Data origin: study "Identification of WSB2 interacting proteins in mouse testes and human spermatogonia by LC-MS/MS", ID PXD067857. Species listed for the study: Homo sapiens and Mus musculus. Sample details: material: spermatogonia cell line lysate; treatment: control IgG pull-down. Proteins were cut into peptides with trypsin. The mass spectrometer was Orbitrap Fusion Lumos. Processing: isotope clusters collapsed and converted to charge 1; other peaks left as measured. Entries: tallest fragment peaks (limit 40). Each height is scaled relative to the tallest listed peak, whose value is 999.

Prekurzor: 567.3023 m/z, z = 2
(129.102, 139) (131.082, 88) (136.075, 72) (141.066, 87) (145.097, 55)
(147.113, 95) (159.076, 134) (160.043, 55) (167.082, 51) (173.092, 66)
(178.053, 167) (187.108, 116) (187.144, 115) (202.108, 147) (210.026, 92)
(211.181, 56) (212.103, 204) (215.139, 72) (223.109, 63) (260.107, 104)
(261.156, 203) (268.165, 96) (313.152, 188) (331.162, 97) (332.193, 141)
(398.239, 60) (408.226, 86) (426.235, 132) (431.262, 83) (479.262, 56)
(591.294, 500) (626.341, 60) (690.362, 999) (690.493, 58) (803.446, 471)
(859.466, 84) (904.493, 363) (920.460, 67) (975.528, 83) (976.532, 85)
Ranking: {"GTATIVC[Carbamidomethyl]VANK": "secure"}
Mods: carbamidomethylation on C7
Monoisotopic mass: 1132.5910 Da
Error: -0.9 ppm
Intensity explained: 77%
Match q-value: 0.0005
Peptide ends: one end was not made by the enzyme
Order not fixed by the main ion series: G1-T2
Matched peaks:
- y(1)-H2O, 129.102
- a(2), 131.082
- b(2)-H2O, 141.066
- internal TA-CO, 145.097
- y(1), 147.113
- b(2), 159.076
- internal TA, 173.092
- internal TI-CO, 187.144
- b(3)-H2O, 212.103
- internal TI, 215.139
- internal VC[Carbamidomethyl], 260.107
- y(2), 261.156
- b(4)-H2O, 313.152
- b(4), 331.162
- y(3), 332.193
- b(5)-H2O, 426.235
- y(4), 431.262
- y(9)-H2O^2, 479.262
- y(5), 591.294
- y(6), 690.362
- y(7), 803.446
- y(8), 904.493
- y(9), 975.528
- y(9) M+1, 976.532